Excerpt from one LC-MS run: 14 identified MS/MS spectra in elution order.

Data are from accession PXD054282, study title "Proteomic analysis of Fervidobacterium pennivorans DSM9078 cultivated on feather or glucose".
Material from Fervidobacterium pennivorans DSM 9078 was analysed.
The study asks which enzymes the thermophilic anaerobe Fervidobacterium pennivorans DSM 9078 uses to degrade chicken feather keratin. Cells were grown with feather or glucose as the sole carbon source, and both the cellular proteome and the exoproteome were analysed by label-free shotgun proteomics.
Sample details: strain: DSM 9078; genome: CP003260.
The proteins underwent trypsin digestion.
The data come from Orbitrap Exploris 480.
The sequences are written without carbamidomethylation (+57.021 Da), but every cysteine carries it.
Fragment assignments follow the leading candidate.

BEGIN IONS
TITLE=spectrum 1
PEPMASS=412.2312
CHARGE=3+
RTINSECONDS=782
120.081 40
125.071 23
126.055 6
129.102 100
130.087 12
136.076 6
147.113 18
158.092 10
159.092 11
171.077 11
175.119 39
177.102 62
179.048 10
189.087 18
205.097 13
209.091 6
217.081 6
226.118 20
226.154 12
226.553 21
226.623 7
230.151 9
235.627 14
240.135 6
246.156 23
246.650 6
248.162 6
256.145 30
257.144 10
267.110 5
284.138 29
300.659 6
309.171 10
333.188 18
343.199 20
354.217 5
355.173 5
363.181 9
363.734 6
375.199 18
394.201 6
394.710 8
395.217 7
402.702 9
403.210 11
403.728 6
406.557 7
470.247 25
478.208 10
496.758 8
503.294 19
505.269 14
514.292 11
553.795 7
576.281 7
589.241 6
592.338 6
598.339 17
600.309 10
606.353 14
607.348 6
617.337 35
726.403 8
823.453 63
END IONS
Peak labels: 175.119: y1+ +R, 333.188: y3+ +TG, 470.247: y4+ +H, 235.627: y4++, 598.339: y5+ +K, 726.403: y6+ +Q, 823.453: y7+ +P, 505.269: y8++ +W, 553.795: y9++ +P, 226.154: b2+ +KP, 158.092: y1-NH3+, 226.623: y4-H2O++, 496.758: y8-NH3++, 406.557: parent-NH3+++, 159.092: imm. W
Best candidate: KPWPQKHTGR
Conf.: 99%
PTMs: none | Error: -1.1 ppm | Intensity explained: 26% | Taxon: Fervidobacterium pennivorans | Measured neutral mass: 1233.672 Da | Residues whose order the peaks leave open: T8-G9

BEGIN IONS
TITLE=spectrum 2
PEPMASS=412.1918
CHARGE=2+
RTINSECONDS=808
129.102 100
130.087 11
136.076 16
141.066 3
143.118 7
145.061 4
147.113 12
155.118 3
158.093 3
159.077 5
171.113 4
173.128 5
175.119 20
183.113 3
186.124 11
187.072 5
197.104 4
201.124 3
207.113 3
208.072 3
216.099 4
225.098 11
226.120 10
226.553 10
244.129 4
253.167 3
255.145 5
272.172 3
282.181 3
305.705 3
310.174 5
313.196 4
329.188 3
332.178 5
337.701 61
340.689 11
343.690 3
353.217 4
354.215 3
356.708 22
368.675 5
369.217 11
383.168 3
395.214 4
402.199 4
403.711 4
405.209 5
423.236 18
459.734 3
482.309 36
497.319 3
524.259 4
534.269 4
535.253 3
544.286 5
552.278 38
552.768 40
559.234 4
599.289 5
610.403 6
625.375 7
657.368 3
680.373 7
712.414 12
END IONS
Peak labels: 147.113: y1+ +K, 310.174: y2+ +Y, 599.289: y5+ +ASM, 368.675: y6++ +H, 225.098: b2+ +SH, 383.168: b4+ +AS, 129.102: y1-H2O+, 130.087: y1-NH3+, 197.104: a2+, 136.076: imm. Y
Best candidate: SHASMYK
Conf.: 90%
PTMs: none | Error: -0.5 ppm | Intensity explained: 27% | Taxon: Fervidobacterium pennivorans | Measured neutral mass: 822.369 Da | Residues whose order the peaks leave open: A3-S4
Apparently also in the isolation window: SGKEFTR, charge 2, m/z 412.72; its peaks: 145.061: b2+, 175.119: y1+, 402.199: b4+, 423.236: y3+, 552.278: y4+, 680.373: y5+

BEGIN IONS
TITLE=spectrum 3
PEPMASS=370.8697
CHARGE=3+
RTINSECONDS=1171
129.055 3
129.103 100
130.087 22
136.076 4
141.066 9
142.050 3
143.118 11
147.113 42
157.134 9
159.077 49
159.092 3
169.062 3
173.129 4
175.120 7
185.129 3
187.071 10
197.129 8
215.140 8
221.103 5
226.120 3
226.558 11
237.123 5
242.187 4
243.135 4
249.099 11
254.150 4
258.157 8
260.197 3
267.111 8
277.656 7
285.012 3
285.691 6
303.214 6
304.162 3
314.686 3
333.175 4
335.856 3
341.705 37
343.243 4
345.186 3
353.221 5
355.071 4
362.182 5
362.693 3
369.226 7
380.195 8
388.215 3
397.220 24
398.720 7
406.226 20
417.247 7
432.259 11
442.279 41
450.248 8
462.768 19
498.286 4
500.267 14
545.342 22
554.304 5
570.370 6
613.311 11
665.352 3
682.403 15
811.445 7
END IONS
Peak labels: 147.113: y1+ +K, 303.214: y2+ +R, 432.259: y3+ +E, 545.342: y4+ +L, 682.403: y5+ +H, 341.705: y5++, 811.445: y6+ +E, 406.226: y6++, 462.768: y7++ +I, 498.286: y8++ +A, 187.071: b2+ +DA, 129.103: y1-H2O+, 130.087: y1-NH3+, 397.220: y6-H2O++, 169.062: b2-H2O+, 159.077: a2+, 157.134: internal-AI-CO, 185.129: internal-AI, 215.140: internal-IE-CO, 243.135: internal-IE, 249.099: internal-EH-H2O, 267.111: internal-EH, 362.182: internal-IEH-H2O, 380.195: internal-IEH
Best candidate: DAIEHLERK
Conf.: 99%
PTMs: none | Error: +3.9 ppm | Intensity explained: 64% | Taxon: Fervidobacterium pennivorans | Measured neutral mass: 1109.587 Da | Residues whose order the peaks leave open: none

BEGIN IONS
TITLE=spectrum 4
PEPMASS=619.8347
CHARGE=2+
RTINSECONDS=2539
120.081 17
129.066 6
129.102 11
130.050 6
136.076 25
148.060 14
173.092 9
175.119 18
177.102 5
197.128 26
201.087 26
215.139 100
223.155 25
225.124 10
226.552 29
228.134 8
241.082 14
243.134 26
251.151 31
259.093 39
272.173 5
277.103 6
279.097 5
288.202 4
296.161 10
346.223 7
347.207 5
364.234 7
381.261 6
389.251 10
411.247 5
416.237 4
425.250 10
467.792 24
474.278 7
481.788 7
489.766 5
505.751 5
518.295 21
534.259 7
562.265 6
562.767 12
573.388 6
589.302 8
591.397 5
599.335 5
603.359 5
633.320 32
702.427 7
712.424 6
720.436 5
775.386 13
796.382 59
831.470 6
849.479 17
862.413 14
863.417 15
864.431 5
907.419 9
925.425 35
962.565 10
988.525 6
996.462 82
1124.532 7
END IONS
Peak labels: 148.060: y1+ +E, 277.103: y2+ +E, 988.525: y8+, 251.151: b2+ +HL, 364.234: b3+ +L, 591.397: b5+ +KV, 720.436: b6+ +E, 849.479: b7+ +E, 425.250: b7++, 962.565: b8+ +I, 481.788: b8++, 130.050: y1-H2O+, 259.093: y2-H2O+, 346.223: b3-H2O+, 573.388: b5-H2O+, 702.427: b6-H2O+, 831.470: b7-H2O+, 416.237: b7-H2O++, 223.155: a2+
Best candidate: HLLKVEEIEE
Conf.: 99%
PTMs: none | Error: -0.5 ppm | Intensity explained: 22% | Taxon: Fervidobacterium pennivorans | Measured neutral mass: 1237.655 Da | Residues whose order the peaks leave open: H1-L2, K4-V5
Apparently also in the isolation window: EIAEYDETIR, charge 2, m/z 619.80; its peaks: 175.119: y1+, 243.134: b2+, 288.202: y2+, 389.251: y3+, 518.295: y4+, 633.320: y5+, 796.382: y6+, 925.425: y7+, 996.462: y8+

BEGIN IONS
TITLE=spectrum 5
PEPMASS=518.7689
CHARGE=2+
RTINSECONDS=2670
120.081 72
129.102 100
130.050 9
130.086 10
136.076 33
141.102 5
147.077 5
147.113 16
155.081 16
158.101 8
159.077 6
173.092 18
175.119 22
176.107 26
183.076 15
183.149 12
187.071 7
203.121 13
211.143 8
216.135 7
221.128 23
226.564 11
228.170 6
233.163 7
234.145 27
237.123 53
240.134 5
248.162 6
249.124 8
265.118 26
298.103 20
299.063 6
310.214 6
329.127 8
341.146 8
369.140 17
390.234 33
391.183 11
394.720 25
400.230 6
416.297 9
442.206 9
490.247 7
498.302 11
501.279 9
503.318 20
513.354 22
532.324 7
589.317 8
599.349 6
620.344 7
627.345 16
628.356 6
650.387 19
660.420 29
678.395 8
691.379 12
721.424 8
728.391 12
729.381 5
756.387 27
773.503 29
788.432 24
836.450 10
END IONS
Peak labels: 147.113: y1+ +K, 234.145: y2+ +S, 390.234: y4+ +GV, 503.318: y5+ +I, 650.387: y6+ +F, 721.424: y7+ +A, 836.450: y8+ +D, 129.102: y1-H2O+, 130.086: y1-NH3+, 216.135: y2-H2O+, 183.076: b2-H2O+, 298.103: b3-H2O+, 369.140: b4-H2O+, 173.092: a2+, 120.081: imm. F
Best candidate: EADAFIGVSK
Conf.: 99%
PTMs: none | Error: -0.4 ppm | Intensity explained: 38% | Taxon: Fervidobacterium pennivorans | Measured neutral mass: 1035.523 Da | Residues whose order the peaks leave open: E1-A2, G7-V8
Apparently also in the isolation window: TYIFPIRK, charge 2, m/z 519.31; its peaks: 265.118: b2+, 416.297: y3+, 513.354: y4+, 660.420: y5+, 773.503: y6+

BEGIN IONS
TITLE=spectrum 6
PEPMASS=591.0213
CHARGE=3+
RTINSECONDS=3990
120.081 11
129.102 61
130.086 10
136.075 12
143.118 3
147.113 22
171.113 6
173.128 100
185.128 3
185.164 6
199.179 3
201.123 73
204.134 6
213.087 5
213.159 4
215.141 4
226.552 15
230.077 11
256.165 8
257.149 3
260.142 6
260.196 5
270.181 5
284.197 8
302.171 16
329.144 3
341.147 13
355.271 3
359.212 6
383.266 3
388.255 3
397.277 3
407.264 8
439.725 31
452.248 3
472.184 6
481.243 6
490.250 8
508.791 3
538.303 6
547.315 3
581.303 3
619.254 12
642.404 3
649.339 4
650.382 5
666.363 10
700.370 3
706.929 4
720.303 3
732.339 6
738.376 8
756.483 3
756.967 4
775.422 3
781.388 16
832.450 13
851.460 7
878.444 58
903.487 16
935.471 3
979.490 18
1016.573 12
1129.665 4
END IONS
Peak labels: 147.113: y1+ +K, 204.134: y2+ +G, 388.255: y4+ +AL, 775.422: y8+, 832.450: y9+ +G, 903.487: y10+ +A, 452.248: y10++, 1016.573: y11+ +L, 508.791: y11++, 1129.665: y12+ +I, 650.382: y14++ +GL, 706.929: y15++ +L, 260.142: b2+ +MK, 359.212: b3+ +V, 642.404: b6+ +LGL, 129.102: y1-H2O+, 130.086: y1-NH3+
Best candidate: MKVLGLILAGGKSDALGK
Conf.: 99%
PTMs: none | Error: -0.9 ppm | Intensity explained: 25% | Taxon: Fervidobacterium pennivorans | Measured neutral mass: 1770.042 Da | Residues whose order the peaks leave open: M1-K2, G5-L6, G11-D14, A15-L16
Apparently also in the isolation window: SLTPDQMFIK, charge 2, m/z 590.31; its peaks: 201.123: b2+, 260.196: y2+, 302.171: b3+, 407.264: y3+, 538.303: y4+, 666.363: y5+, 781.388: y6+, 878.444: y7+, 979.490: y8+

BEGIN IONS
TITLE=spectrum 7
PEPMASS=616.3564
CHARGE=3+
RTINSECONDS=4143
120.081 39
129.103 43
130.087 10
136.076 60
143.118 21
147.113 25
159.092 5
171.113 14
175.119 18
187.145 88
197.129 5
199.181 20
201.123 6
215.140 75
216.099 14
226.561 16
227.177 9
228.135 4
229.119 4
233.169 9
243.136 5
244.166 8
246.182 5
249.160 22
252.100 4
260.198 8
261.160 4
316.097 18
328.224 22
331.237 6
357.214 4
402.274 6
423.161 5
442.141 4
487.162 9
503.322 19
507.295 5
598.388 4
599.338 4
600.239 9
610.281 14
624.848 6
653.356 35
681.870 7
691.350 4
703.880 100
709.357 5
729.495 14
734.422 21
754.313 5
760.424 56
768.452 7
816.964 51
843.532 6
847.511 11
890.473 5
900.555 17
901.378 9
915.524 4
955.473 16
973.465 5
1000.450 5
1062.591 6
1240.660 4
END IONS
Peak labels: 175.119: y1+ +R, 624.848: y12++, 653.356: y13++ +G, 703.880: y14++ +T, 760.424: y15++ +I, 816.964: y16++ +L, 215.140: b2+ +TL, 328.224: b3+ +L, 915.524: b10+, 1062.591: b11+ +F, 768.452: y7-NH3+, 197.129: b2-H2O+, 187.145: a2+, 143.118: internal-AV-CO, 171.113: internal-AV, 199.181: internal-LL-CO, 216.099: internal-TGG, 227.177: internal-LL, 120.081: imm. F
Best candidate: TLLITGGTGTFGNAVLRR
Conf.: 90%
PTMs: none | Error: +2.6 ppm | Intensity explained: 55% | Taxon: Fervidobacterium pennivorans | Measured neutral mass: 1846.047 Da | Residues whose order the peaks leave open: T1-L2, G7-T10, G12-R17
Apparently also in the isolation window: EGM(ox)GNIITAALK, charge 2, m/z 617.33; its peaks: 147.113: y1+, 260.198: y2+, 331.237: y3+, 402.274: y4+, 503.322: y5+, 843.532: y8+, 900.555: y9+

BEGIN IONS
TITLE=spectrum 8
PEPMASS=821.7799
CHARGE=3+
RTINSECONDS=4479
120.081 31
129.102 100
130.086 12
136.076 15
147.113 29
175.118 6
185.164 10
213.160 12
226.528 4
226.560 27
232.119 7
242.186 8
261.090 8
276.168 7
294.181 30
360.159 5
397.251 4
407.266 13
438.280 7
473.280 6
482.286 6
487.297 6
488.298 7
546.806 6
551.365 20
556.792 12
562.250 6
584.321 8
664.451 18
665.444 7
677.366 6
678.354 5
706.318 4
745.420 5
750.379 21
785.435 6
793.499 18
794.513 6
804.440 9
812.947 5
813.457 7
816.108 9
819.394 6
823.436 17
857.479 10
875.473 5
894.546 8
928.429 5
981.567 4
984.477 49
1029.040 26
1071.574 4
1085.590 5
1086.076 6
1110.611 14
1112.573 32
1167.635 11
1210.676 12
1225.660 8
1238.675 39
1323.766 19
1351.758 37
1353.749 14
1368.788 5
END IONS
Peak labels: 147.113: y1+ +K, 294.181: y2+ +F, 407.266: y3+ +I, 750.379: y7+, 984.477: y9+ +YA, 1112.573: y10+ +K, 556.792: y10++, 1225.660: y11+ +I, 677.366: y13++ +GA, 438.280: b4+, 551.365: b5+ +I, 664.451: b6+ +I, 793.499: b7+ +E, 397.251: b7++, 894.546: b8+ +T, 981.567: b9+ +S, 1110.611: b10+ +E, 1167.635: b11+ +G, 584.321: b11++, 1238.675: b12+ +A, 1351.758: b13+ +I, 857.479: b16++ +KYA, 1029.040: b20++, 1085.590: b21++ +I, 129.102: y1-H2O+, 130.086: y1-NH3+, 276.168: y2-H2O+, 482.286: b9-H2O++, 546.806: b10-H2O++, 812.947: b15-H2O++, 813.457: b15-NH3++, 1210.676: a12+, 1323.766: a13+, 816.108: parent-NH3+++, 242.186: internal-IK, 120.081: imm. F, 136.076: imm. Y
Best candidate: RAPLIIETSEGAIKYAGNGDIFK
Conf.: 99%
PTMs: none | Error: +0.4 ppm | Intensity explained: 76% | Taxon: Fervidobacterium pennivorans | Measured neutral mass: 2462.318 Da | Residues whose order the peaks leave open: R1-L4, Y15-A16, G17-D20

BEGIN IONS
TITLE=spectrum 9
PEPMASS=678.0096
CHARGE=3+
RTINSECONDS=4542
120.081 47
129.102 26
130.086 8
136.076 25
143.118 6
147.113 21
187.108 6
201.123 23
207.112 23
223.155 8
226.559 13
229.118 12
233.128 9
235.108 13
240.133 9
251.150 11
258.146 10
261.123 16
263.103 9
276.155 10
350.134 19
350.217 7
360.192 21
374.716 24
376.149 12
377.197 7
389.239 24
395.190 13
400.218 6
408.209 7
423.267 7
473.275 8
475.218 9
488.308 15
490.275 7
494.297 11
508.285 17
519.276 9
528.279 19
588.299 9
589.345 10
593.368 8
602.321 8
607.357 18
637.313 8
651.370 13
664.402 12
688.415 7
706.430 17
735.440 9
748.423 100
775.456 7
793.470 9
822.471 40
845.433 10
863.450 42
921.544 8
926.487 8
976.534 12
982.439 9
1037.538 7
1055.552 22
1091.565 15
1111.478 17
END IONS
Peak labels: 147.113: y1+ +K, 423.267: y3+ +YL, 494.297: y4+ +A, 593.368: y5+ +V, 664.402: y6+ +A, 735.440: y7+ +A, 822.471: y8+ +S, 921.544: y9+ +V, 637.313: b5+, 982.439: b9+, 1111.478: b10+ +E, 129.102: y1-H2O+, 130.086: y1-NH3+, 602.321: y12-H2O++, 136.076: imm. Y
Best candidate: AWHLESSGNEVSAAVAYLK
Conf.: 99%
PTMs: none | Error: +0.4 ppm | Intensity explained: 22% | Taxon: Fervidobacterium pennivorans | Measured neutral mass: 2031.007 Da | Residues whose order the peaks leave open: A1-E5, S6-N9, Y17-L18
Apparently also in the isolation window: EKHIVVSFDIDPYVLEK, charge 3, m/z 677.70; its peaks: 258.146: b2+, 276.155: y2+, 389.239: y3+, 488.308: y4+, 508.285: b4+, 607.357: b5+, 651.370: y5+, 706.430: b6+, 748.423: y6+, 863.450: y7+, 976.534: y8+, 1055.552: b9+, 1091.565: y9+

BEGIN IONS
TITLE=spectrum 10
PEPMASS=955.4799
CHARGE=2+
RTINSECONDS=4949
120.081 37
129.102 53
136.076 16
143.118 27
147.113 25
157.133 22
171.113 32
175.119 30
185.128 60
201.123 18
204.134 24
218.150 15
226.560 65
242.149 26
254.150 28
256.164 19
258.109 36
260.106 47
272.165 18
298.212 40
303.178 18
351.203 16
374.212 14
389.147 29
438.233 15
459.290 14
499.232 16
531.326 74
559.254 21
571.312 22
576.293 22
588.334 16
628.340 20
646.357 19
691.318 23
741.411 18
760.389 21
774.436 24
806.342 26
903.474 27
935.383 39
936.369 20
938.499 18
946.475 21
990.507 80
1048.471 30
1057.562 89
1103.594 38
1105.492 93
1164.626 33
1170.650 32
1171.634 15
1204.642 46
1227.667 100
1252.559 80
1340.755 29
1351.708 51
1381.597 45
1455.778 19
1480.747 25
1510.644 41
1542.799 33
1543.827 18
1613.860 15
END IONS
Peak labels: 147.113: y1+ +K, 218.150: y2+ +A, 459.290: y4+ +QI, 588.334: y5+ +E, 774.436: y7+ +SV, 903.474: y8+ +E, 990.507: y9+ +S, 1103.594: y10+ +I, 1204.642: y11+ +T, 1351.708: y12+ +F, 1480.747: y13+ +E, 171.113: b2+ +AV, 559.254: b5+ +MQE, 129.102: y1-H2O+, 201.123: y2-NH3+, 571.312: y5-NH3+, 143.118: a2+, 946.475: parent-H2O++, 389.147: internal-MQE, 120.081: imm. F
Best candidate: AVMQEFTISESVEQIAK
Conf.: 99%
PTMs: none | Error: -2.6 ppm | Intensity explained: 30% | Taxon: Fervidobacterium pennivorans | Measured neutral mass: 1908.945 Da | Residues whose order the peaks leave open: A1-V2, M3-Q4, S11-V12, Q14-I15
Apparently also in the isolation window: AILASDLGLTPVNDGTVVR, charge 2, m/z 956.03; its peaks: 175.119: y1+, 185.128: b2+, 298.212: b3+, 531.326: y5+, 741.411: b8+, 760.389: y7+, 1057.562: y10+, 1170.650: y11+, 1227.667: y12+, 1340.755: y13+, 1455.778: y14+

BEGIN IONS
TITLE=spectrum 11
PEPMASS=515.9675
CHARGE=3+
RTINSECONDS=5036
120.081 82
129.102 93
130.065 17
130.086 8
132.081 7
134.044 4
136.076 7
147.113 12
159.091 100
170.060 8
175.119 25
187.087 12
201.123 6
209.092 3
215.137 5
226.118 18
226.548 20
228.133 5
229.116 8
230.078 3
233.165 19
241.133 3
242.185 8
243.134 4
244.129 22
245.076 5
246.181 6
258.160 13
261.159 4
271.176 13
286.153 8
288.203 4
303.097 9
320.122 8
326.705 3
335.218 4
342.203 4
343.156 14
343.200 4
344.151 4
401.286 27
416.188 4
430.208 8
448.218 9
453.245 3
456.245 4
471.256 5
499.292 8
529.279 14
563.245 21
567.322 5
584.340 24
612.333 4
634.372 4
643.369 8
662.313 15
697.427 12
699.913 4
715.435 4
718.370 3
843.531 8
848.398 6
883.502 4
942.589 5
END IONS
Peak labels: 147.113: y1+ +K, 246.181: y2+ +V, 715.435: y6+, 843.531: y7+ +K, 942.589: y8+ +V, 643.369: y11++ +EDV, 699.913: y12++ +L, 261.159: b2+ +FL, 129.102: y1-H2O+, 130.086: y1-NH3+, 697.427: y6-H2O+, 634.372: y11-H2O++, 233.165: a2+, 342.203: internal-ELV, 120.081: imm. F
Best candidate: FLEDVVKNIELVK
Conf.: 99%
PTMs: none | Error: -0.5 ppm | Intensity explained: 34% | Taxon: Fervidobacterium pennivorans | Measured neutral mass: 1544.881 Da | Residues whose order the peaks leave open: E3-V5, N8-L11

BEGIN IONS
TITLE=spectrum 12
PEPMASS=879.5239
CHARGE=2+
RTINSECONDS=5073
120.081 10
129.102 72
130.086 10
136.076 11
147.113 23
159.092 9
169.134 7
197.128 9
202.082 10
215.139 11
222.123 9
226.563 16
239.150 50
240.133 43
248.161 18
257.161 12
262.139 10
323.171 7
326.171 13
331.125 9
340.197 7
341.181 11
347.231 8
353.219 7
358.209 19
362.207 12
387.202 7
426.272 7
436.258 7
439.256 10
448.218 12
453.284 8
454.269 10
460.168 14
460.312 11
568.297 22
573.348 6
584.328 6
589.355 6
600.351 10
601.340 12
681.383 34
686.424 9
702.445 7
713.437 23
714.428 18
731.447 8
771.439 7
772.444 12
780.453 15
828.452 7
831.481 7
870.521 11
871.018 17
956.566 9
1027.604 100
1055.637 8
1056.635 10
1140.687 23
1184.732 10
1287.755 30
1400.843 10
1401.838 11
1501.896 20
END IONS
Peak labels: 147.113: y1+ +K, 248.161: y2+ +T, 347.231: y3+ +V, 460.312: y4+ +L, 589.355: y5+ +E, 702.445: y6+ +L, 831.481: y7+ +E, 1027.604: y9+ +PV, 1140.687: y10+ +I, 1287.755: y11+ +F, 1400.843: y12+ +I, 1501.896: y13+ +T, 257.161: b2+ +QK, 358.209: b3+ +T, 731.447: b6+ +IFI, 129.102: y1-H2O+, 130.086: y1-NH3+, 239.150: b2-H2O+, 240.133: b2-NH3+, 340.197: b3-H2O+, 341.181: b3-NH3+, 453.284: b4-H2O+, 454.269: b4-NH3+, 600.351: b5-H2O+, 601.340: b5-NH3+, 713.437: b6-H2O+, 870.521: parent-H2O++, 871.018: parent-NH3++, 169.134: internal-PV-CO, 197.128: internal-PV, 215.139: internal-TI, 326.171: internal-PVE, 362.207: internal-TIF, 439.256: internal-IPVE, 568.297: internal-PVELE, 681.383: internal-PVELEL, 120.081: imm. F, 1401.838: y12+ M+1
Best candidate: QKTIFIPVELELVTK
Conf.: 99%
PTMs: none | Error: -0.4 ppm | Intensity explained: 74% | Taxon: Fervidobacterium pennivorans | Measured neutral mass: 1757.033 Da | Residues whose order the peaks leave open: Q1-K2, P7-V8
Apparently also in the isolation window: SNEEIKVALPLIWDK, charge 2, m/z 877.99; its peaks: 202.082: b2+, 262.139: y2+, 331.125: b3+, 448.218: y3+, 460.168: b4+, 771.439: y6+

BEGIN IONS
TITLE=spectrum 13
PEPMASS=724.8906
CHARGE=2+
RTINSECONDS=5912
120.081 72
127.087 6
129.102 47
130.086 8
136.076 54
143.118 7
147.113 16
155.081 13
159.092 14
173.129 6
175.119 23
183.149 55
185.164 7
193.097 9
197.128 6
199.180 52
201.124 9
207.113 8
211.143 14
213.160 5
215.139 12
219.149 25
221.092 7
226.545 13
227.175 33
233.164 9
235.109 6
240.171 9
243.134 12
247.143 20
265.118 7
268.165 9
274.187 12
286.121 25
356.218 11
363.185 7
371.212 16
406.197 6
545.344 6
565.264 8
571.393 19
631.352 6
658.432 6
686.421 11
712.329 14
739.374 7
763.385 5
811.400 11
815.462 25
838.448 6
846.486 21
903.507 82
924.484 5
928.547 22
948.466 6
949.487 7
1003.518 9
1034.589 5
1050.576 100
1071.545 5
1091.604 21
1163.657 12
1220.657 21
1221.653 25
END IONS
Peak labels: 175.119: y1+ +R, 545.344: y5+, 846.486: y8+ +GMI, 903.507: y9+ +G, 1050.576: y10+ +F, 1163.657: y11+ +I, 286.121: b3+ +MGP, 268.165: internal-GPI, 120.081: imm. F
Best candidate: MGPIFGGMILSGLR
Conf.: 99%
PTMs: none | Error: -0.9 ppm | Intensity explained: 31% | Taxon: Fervidobacterium pennivorans | Measured neutral mass: 1447.767 Da | Residues whose order the peaks leave open: M1-P3, G7-I9, L10-L13

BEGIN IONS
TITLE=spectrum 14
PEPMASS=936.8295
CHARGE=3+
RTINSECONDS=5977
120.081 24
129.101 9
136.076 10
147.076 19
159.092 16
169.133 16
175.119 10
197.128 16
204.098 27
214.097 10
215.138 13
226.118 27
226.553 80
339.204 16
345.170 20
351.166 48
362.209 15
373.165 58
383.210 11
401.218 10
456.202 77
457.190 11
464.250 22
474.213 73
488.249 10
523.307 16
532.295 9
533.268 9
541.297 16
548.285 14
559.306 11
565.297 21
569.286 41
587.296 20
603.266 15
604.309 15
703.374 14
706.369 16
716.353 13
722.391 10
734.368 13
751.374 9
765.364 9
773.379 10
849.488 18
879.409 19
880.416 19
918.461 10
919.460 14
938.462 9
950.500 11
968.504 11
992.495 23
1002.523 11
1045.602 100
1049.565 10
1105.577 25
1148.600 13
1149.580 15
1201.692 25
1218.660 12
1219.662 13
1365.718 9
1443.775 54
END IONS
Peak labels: 849.488: y8+, 1045.602: y10+ +PV, 523.307: y10++, 1201.692: y12+ +GV, 533.268: b5+, 604.309: b6+ +A, 703.374: b7+ +V, 1002.523: b10+ +LDA, 1149.580: b11+ +F, 129.101: y1-H2O+, 120.081: imm. F, 136.076: imm. Y
Best candidate: AAVQYAVLDAFSEEIGVPVYQILGGAK
Conf.: 90%
PTMs: none | Error: -2.8 ppm | Intensity explained: 20% | Taxon: Fervidobacterium pennivorans | Measured neutral mass: 2807.467 Da | Residues whose order the peaks leave open: A1-Y5, L8-A10, S12-I15, G16-V17, P18-V19, Y20-K27